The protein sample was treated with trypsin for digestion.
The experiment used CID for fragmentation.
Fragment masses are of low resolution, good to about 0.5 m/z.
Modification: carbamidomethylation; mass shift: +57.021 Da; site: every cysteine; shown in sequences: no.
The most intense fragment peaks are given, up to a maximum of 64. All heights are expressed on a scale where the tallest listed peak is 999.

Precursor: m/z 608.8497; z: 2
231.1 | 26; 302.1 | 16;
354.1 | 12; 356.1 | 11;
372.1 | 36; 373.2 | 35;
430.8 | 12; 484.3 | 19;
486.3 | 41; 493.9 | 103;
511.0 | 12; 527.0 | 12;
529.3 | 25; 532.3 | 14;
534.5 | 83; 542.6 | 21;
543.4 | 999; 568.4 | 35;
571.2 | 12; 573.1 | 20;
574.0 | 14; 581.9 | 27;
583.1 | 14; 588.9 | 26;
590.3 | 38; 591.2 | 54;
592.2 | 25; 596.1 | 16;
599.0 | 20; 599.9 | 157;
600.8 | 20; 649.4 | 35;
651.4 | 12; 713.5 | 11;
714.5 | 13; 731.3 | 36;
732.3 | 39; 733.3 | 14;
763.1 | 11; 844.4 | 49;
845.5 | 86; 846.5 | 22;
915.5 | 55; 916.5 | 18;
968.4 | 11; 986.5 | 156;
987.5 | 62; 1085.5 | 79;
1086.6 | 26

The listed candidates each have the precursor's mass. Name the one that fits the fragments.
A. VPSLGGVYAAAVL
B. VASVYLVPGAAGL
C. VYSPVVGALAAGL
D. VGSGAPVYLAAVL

D
Ion types: b and y; matched: 9 for A, 2 for B, 1 for C and 13 for D.

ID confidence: secure, 99%
Matched peaks: y2+ 231.1; y3+ 302.1; b5+ 372.1; y4+ 373.2; y5+ 486.3; b7+ 568.4; p-H2O++ 599.9; y6+ 649.4; b8+ 731.3; b9+ 844.4; y8+ 845.5; y8+ isotope 846.5; b10+ 915.5; b11+ 986.5; b11+ isotope 987.5; b12+ 1085.5; b12+ isotope 1086.6